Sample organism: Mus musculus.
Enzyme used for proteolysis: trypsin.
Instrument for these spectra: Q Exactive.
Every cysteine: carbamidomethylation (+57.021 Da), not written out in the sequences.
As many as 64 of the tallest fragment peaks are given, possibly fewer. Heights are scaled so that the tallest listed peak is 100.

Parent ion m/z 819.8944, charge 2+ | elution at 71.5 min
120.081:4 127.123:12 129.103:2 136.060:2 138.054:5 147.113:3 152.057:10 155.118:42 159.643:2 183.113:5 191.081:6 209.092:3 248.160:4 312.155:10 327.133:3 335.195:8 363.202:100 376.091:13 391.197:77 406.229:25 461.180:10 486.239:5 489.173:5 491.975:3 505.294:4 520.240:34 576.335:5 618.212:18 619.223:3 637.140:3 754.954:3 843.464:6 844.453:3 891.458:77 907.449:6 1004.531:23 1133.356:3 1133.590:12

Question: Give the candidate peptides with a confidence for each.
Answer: QPS[+79.9663]IELPSMAVASTK 0.99

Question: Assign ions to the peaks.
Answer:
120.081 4 ?
127.123 12 ?
129.103 2 y1-H2O
136.060 2 ?
138.054 5 ?
147.113 3 y1
152.057 10 ?
155.118 42 ?
159.643 2 ?
183.113 5 ?
191.081 6 ?
209.092 3 b2-NH3
248.160 4 y2
312.155 10 ?
327.133 3 ?
335.195 8 y3
363.202 100 ?
376.091 13 b3-NH3
391.197 77 ?
406.229 25 y4
461.180 10 ?
486.239 5 internal PSMAV
489.173 5 b4-NH3
491.975 3 ?
505.294 4 y5
520.240 34 ?
576.335 5 y6
618.212 18 b5-NH3
619.223 3 ?
637.140 3 ?
754.954 3 ?
843.464 6 ?
844.453 3 ?
891.458 77 y9
907.449 6 ?
1004.531 23 y10
1133.356 3 ?
1133.590 12 y11